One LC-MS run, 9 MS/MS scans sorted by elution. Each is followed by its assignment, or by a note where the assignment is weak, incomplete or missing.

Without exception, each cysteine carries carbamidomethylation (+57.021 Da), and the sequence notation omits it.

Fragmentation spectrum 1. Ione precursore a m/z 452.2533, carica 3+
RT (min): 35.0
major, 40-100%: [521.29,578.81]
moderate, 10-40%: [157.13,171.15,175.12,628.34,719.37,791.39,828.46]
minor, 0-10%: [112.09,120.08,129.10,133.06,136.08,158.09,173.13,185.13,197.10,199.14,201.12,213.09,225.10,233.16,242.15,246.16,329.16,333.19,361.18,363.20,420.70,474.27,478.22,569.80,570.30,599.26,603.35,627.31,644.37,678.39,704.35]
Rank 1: no confident match
Observed mass: 1353.738 Da

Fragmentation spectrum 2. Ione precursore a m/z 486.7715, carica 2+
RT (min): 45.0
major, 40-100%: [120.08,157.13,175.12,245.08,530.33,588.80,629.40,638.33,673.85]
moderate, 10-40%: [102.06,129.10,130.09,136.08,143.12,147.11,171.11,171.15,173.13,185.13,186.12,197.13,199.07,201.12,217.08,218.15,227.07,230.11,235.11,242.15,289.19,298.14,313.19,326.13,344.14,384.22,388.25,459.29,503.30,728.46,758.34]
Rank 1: EDVVAAVAAK
How sure: 0.75
Alternatives: none
Observed mass: 971.528 Da
Explained peaks: 147.11 y1 +K | 218.15 y2 +A | 289.19 y3 +A | 388.25 y4 +V | 459.29 y5 +A | 530.33 y6 +A | 629.40 y7 +V | 728.46 y8 +V | 245.08 b2 +ED | 344.14 b3 +V | 129.10 y1-H2O | 130.09 y1-NH3 | 201.12 y2-NH3 | 227.07 b2-H2O | 326.13 b3-H2O | 102.06 a1 | 217.08 a2 | 143.12 int. VA-CO | 171.11 int. VA | 242.15 int. VAA | 313.19 int. AAVA

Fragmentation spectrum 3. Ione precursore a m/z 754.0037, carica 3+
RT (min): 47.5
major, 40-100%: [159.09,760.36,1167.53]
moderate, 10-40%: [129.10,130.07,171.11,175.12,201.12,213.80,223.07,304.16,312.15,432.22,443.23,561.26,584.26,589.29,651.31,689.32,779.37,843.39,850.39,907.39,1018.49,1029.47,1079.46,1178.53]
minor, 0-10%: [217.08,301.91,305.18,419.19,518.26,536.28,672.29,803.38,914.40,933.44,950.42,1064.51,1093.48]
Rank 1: LGEVHDGAATTDWM(ox)AQEQER
How sure: 0.75
Alternatives: none
Observed mass: 2258.989 Da
Explained peaks: 175.12 y1 +R | 304.16 y2 +E | 432.22 y3 +Q | 561.26 y4 +E | 689.32 y5 +Q | 760.36 y6 +A | 907.39 y7 +M(ox) | 1093.48 y8 +W | 171.11 b2 +LG | 536.28 b5 +EVH | 651.31 b6 +D | 779.37 b8 +GA | 1167.53 b12 | 584.26 b12 2+ | 672.29 y5-NH3 | 843.39 y7-CH4SO | 1029.47 y8-CH4SO | 933.44 b10-H2O | 217.08 int. TD | 159.09 imm. W

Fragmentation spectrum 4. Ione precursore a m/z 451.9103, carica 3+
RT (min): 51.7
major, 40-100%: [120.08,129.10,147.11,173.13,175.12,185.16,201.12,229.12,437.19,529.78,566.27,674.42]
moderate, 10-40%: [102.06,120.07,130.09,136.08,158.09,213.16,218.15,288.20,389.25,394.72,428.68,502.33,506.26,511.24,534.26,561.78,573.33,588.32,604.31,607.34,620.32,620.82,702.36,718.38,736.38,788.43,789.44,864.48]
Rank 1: IVEM(ox)KEFELAK picked at isotope +1
How sure: 0.99
Alternatives: none
Observed mass: 1352.709 Da (M+1 peak)
Explained peaks: 147.11 y1 +K | 218.15 y2 +A | 607.34 y5 +FEL | 736.38 y6 +E | 864.48 y7 +K | 506.26 y8 2+ +M(ox) | 620.32 y10 2+ +VE | 213.16 b2 +IV | 129.10 y1-H2O | 130.09 y1-NH3 | 201.12 y2-NH3 | 561.78 y9-H2O 2+ | 588.32 y10-CH4SO 2+ | 185.16 a2 | 102.06 imm. E | 120.08 imm. F | 620.82 y10 2+ isotope

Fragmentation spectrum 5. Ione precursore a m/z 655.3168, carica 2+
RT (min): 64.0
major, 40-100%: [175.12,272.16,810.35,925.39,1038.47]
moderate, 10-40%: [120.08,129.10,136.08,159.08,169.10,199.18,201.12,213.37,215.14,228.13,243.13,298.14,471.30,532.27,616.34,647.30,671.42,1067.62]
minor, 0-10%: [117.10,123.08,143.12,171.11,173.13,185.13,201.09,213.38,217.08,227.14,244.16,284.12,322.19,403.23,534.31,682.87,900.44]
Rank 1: TGLIDYDEVER
How sure: 0.99
Alternatives: none
Observed mass: 1308.619 Da
Explained peaks: 175.12 y1 +R | 403.23 y3 +VE | 532.27 y4 +E | 647.30 y5 +D | 925.39 y7 +DY | 1038.47 y8 +I | 159.08 b2 +TG | 272.16 b3 +L | 244.16 a3 | 143.12 int. GL-CO | 171.11 int. GL | 136.08 imm. Y

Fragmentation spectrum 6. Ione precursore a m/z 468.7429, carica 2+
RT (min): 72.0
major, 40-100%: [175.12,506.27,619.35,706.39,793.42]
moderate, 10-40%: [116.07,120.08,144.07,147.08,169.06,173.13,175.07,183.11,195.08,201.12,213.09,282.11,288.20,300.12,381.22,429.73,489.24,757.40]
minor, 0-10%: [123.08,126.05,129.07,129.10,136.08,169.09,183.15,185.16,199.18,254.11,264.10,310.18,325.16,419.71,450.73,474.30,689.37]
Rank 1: TESLLW(diox)R
How sure: 0.85
Alternatives: none
Observed mass: 935.471 Da
Explained peaks: 175.12 y1 +R | 506.27 y3 +LW(diox) | 619.35 y4 +L | 310.18 y4 2+ | 706.39 y5 +S | 489.24 y3-NH3 | 213.09 b2-H2O | 300.12 b3-H2O | 173.13 int. SL-CO | 183.11 int. SL-H2O | 201.12 int. SL

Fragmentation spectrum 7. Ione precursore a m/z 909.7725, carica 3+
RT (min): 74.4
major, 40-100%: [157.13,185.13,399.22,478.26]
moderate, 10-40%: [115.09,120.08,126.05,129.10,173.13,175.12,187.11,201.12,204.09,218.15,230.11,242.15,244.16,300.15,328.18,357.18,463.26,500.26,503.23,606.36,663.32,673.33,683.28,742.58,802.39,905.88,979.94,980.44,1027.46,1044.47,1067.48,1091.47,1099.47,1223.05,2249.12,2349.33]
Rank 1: AIVDLQQGDYEELDQM(ox)NAAKPYAK picked at isotope +1
How sure: 0.90
Alternatives: none
Observed mass: 2726.296 Da (M+1 peak)
Explained peaks: 218.15 y2 +AK | 478.26 y4 +PY | 606.36 y5 +K | 979.94 y17 2+ | 185.13 b2 +AI | 399.22 b4 +VD | 129.10 y1-H2O | 201.12 y2-NH3 | 1099.47 y19-NH3 2+ | 157.13 a2 | 242.15 int. LQ | 328.18 int. IVD | 357.18 int. DLQ | 980.44 y17 2+ isotope

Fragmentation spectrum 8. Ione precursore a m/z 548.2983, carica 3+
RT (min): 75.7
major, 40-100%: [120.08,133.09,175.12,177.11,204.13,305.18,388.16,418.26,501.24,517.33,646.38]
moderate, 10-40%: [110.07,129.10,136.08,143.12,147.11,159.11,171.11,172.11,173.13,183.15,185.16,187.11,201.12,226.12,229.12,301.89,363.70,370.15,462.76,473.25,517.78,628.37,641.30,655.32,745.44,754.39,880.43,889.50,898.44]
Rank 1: unknown
Observed mass: 1641.873 Da

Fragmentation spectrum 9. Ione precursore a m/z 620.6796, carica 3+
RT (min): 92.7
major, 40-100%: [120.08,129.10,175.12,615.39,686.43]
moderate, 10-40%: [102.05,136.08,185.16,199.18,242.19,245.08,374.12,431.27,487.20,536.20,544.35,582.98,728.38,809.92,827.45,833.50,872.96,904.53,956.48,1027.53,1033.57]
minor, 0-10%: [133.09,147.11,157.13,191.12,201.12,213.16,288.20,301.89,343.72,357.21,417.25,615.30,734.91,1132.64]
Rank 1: unidentified
Observed mass: 1859.017 Da

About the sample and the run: Protein digestion was performed with trypsin. The instrument used was Q Exactive HF.